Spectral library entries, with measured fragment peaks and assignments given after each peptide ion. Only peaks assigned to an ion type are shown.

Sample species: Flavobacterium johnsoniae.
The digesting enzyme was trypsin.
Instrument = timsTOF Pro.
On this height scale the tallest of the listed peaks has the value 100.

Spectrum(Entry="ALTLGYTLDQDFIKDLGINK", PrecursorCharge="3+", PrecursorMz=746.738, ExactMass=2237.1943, Mz=[268.17, 286.18, 381.25, 431.27, 456.29, 544.34, 573.31, 637.34, 659.37, 703.37, 740.73, 787.47, 1619.86, 1782.93, 1839.95, 1953.03, 2054.08], intensity=[7.1, 11.4, 8.0, 7.1, 4.4, 8.6, 4.0, 3.8, 6.7, 5.6, 5.7, 3.7, 22.0, 27.0, 84.2, 34.3, 100.0], annotation=["b(3)-H2O", "b(3)", "b(4)-H2O", "y(4)", "b(5)", "y(5)", "y(10)-NH3²⁺", "y(11)-NH3²⁺", "y(6)", "y(12)²⁺", "precursor-H2O³⁺", "y(7)", "y(14)", "y(15)", "y(16)", "y(17)", "y(18)"])
Estimated confidence: very strong